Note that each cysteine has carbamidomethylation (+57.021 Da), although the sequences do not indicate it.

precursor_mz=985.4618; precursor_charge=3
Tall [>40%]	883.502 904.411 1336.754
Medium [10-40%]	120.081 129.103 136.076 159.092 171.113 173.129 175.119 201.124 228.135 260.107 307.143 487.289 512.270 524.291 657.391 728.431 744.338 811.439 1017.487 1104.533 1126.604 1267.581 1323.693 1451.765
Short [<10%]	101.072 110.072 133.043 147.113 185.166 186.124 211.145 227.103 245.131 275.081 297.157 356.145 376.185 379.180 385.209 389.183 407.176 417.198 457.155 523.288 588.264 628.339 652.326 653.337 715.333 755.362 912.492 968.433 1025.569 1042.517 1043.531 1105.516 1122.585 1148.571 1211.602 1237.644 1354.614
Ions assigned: 147.113 y1, 307.143 y2, 904.411 y7, 1017.487 y8, 1104.533 y9, 1267.581 y10, 1354.614 y11, 201.124 b2, 129.103 y1-H2O, 755.362 b8-H2O, 173.129 a2, 356.145 int. PEE, 133.043 Imm-C(cam), 136.076 Imm-Y
Assignment: TVSAGDELNVNLNCLSYSLPEEIECK (0.90)
PTMs: only the fixed ones
Monoisotopic mass: 2953.3685 Da
Error: -1.7 ppm
Matched intensity: 36%
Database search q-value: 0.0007
Protein match: SET domain-containing protein (Tb09.211.1620, Q38DZ4)
Protein positions: 938-963
Precursor neutral mass: 2953.364 Da
Order not fixed by the main ion series: T1-V2, S3-L15, P20-E24

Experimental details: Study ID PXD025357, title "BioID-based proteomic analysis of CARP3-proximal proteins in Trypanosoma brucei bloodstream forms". Derived from Trypanosoma brucei. Sample details: material: cells; time: bloodstream form. Cleavage enzyme: trypsin. MS/MS acquired on Q Exactive. Fragments with a clear isotope pattern were recalculated as singly charged ions.